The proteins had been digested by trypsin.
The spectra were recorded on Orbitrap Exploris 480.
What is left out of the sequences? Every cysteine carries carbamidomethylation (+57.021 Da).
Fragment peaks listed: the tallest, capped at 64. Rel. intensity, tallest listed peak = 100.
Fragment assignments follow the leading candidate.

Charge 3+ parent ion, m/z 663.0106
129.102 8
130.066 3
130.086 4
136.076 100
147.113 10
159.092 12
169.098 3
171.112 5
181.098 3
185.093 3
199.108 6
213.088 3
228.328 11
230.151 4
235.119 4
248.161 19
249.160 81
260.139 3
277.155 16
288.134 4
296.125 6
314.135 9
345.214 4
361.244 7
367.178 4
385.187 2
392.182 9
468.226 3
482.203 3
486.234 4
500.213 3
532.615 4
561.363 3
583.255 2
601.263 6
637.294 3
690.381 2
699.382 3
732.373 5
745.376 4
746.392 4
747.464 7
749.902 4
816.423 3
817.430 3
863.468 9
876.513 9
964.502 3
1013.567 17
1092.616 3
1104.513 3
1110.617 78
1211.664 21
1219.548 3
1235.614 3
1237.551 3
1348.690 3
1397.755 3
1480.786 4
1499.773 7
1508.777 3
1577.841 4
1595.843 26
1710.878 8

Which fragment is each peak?
147.113 [y1]; 248.161 [y2]; 361.244 [y3]; 561.363 [y5]; 747.464 [y7]; 876.513 [y8]; 1013.567 [y9]; 1110.617 [y10]; 1211.664 [y11]; 1397.755 [y12]; 699.382 [y12^2+]; 749.902 [y13^2+]; 1595.843 [y14]; 1710.878 [y15]; 277.155 [b2]; 392.182 [b3]; 129.102 [y1-H2O]; 130.086 [y1-NH3]; 230.151 [y2-H2O]; 1092.616 [y10-H2O]; 690.381 [y12-H2O^2+]; 1480.786 [y13-H2O]; 1577.841 [y14-H2O]; 249.160 [a2]; 171.112 [int(PT-CO)]; 181.098 [int(PT-H2O)]; 185.093 [int(DP-CO)]; 199.108 [int(PT)]; 213.088 [int(DP)]; 235.119 [int(PH)]; 260.139 [int(TW-CO)]; 288.134 [int(TW)]; 296.125 [int(DPT-H2O)]; 314.135 [int(DPT)]; 367.178 [int(PTW-H2O)]; 385.187 [int(PTW)]; 486.234 [int(PTWT)]; 500.213 [int(DPTW)]; 637.294 [int(PHESVS)]; 136.076 [imm Y]; 159.092 [imm W]

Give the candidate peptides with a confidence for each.
  YIDPTWTPHESVSIITK [firm, 99%]